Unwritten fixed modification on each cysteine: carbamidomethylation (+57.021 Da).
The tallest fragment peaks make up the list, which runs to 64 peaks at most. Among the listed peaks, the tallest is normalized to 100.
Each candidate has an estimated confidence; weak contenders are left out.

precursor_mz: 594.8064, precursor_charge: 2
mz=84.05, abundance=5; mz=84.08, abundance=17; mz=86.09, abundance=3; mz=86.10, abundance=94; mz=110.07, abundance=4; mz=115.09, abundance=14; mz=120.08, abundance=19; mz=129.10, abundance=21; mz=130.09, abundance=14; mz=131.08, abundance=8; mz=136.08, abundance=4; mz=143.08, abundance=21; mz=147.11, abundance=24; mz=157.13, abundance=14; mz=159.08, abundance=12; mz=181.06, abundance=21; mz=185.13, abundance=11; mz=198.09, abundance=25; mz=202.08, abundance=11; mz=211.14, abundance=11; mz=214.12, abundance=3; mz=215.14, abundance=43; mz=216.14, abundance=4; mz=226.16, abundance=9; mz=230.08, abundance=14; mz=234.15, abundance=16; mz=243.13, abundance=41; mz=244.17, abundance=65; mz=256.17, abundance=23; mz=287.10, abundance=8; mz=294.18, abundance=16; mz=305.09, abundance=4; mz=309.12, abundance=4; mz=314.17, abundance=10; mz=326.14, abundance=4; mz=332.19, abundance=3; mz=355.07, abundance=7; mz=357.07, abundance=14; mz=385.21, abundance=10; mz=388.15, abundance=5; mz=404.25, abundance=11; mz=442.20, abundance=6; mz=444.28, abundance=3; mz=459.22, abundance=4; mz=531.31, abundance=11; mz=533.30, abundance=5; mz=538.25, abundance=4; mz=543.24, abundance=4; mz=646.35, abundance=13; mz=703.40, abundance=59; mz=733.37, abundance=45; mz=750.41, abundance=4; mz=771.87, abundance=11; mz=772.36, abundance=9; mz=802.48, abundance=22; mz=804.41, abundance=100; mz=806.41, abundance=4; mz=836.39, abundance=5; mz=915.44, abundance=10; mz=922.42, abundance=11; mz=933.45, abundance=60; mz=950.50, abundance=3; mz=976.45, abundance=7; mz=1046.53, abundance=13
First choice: AALEASDSSLPK, very strong
Molecular formula: C50H85N13O20
Precursor error: -4.3 ppm
Bonds covered: 8 of 11
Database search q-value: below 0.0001
Observed mass: 1187.598 Da
Order not shown by the fragments: S6-D7, S9-L10
Assignments:
  147.11 y1
  244.17 y2
  444.28 y4
  531.31 y5
  733.37 y7
  804.41 y8
  933.45 y9
  1046.53 y10
  143.08 b2
  256.17 b3
  385.21 b4
  129.10 y1-H2O
  130.09 y1-NH3
  226.16 y2-H2O
  915.44 y9-H2O
  115.09 a2
  131.08 internal-AS-CO
  157.13 internal-AL-CO
  159.08 internal-AS
  185.13 internal-AL
  211.14 internal-LP
  215.14 internal-LE-CO
  243.13 internal-LE
  314.17 internal-ALE
  84.05 immonium E-H2O
  84.08 immonium K-NH3
  86.10 immonium L/I

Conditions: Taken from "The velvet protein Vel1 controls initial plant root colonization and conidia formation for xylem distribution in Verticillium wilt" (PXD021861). Species of origin: Verticillium dahliae JR2. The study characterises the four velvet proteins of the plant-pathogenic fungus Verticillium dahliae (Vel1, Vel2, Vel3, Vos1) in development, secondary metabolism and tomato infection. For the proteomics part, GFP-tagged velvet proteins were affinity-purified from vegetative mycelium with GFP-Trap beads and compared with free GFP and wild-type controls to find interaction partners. The proteins had been digested by trypsin. Instrument of acquisition: Q Exactive HF. Where isotope peaks gave a fragment's charge, it was converted to its singly charged m/z.